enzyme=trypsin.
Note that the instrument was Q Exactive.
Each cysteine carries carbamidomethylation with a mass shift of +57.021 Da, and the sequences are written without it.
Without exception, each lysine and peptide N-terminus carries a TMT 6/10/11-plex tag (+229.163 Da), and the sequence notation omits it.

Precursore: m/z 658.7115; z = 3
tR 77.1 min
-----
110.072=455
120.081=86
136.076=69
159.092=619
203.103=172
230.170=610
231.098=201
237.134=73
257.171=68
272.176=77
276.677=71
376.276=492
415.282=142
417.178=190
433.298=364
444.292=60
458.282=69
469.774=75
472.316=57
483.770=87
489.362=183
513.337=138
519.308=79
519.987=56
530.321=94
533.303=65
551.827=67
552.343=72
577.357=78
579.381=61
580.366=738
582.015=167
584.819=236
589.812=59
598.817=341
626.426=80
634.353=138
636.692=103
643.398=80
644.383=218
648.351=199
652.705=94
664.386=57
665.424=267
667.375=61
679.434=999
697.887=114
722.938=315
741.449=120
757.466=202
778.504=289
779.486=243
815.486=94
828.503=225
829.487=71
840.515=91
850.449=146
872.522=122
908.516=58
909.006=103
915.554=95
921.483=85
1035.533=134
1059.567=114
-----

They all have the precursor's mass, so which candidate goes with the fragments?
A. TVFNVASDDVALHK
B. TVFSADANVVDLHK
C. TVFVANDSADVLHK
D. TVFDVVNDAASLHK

Choice B (TVFSADANVVDLHK). Matched b and y ions: 5 for A, 11 for B, 6 for C and 5 for D.

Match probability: 90%
Ions assigned:
m/z 110.072: imm(H)
m/z 120.081: imm(F)
m/z 230.170: whole tag
m/z 257.171: y2++
m/z 376.276: y1
m/z 513.337: y2
m/z 577.357: b3
m/z 626.426: y3
m/z 652.705: precursor-H2O+++
m/z 664.386: b4
m/z 741.449: y4
m/z 840.515: y5
m/z 850.449: b6
m/z 921.483: b7
m/z 1035.533: b8